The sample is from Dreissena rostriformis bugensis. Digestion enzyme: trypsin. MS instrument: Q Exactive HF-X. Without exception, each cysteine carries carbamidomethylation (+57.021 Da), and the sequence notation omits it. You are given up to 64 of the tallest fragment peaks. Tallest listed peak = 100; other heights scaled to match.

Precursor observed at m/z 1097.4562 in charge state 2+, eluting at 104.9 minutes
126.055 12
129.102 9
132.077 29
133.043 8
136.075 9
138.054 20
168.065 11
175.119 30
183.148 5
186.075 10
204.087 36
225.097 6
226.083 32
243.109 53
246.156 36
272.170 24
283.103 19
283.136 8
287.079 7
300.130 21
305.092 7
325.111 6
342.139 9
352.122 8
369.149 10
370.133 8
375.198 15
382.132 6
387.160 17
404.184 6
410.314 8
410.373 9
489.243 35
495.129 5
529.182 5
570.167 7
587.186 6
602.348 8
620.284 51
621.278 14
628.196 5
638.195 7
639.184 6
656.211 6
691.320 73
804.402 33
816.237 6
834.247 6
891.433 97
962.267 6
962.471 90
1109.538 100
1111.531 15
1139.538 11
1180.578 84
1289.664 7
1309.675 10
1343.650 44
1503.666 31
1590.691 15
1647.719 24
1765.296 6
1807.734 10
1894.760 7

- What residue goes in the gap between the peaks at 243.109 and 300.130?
  The peaks are 57.021 apart, matching glycine (G) with residue mass 57.021.

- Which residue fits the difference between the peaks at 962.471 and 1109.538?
  Taking the difference yields 147.067, in agreement with phenylalanine (F), residue mass 147.068.

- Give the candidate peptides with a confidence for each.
  #1 NQGSCGSCYAFASLAMNEAR	99%

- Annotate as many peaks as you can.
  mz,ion
133.043,immonium C(cam)
136.075,immonium Y
175.119,y_1
225.097,b_2-H2O
226.083,b_2-NH3
243.109,b_2
246.156,y_2
283.103,b_3-NH3
287.079,int GSC-H2O
300.130,b_3
305.092,int GSC
369.149,b_4-H2O
370.133,b_4-NH3
375.198,y_3
387.160,b_4
489.243,y_4
529.182,b_5-H2O
587.186,b_6-NH3
620.284,y_5
691.320,y_6
804.402,y_7
834.247,b_8-NH3
891.433,y_8
962.471,y_9
1109.538,y_10
1180.578,y_11
1343.650,y_12
1503.666,y_13
1590.691,y_14
1647.719,y_15
1807.734,y_16

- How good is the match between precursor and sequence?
  Expected m/z 1097.4592; deviation -2.7 ppm.

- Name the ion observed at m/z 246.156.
  mz=246.156; ion=y_2; description=the last 2 residues (AR), charge 1+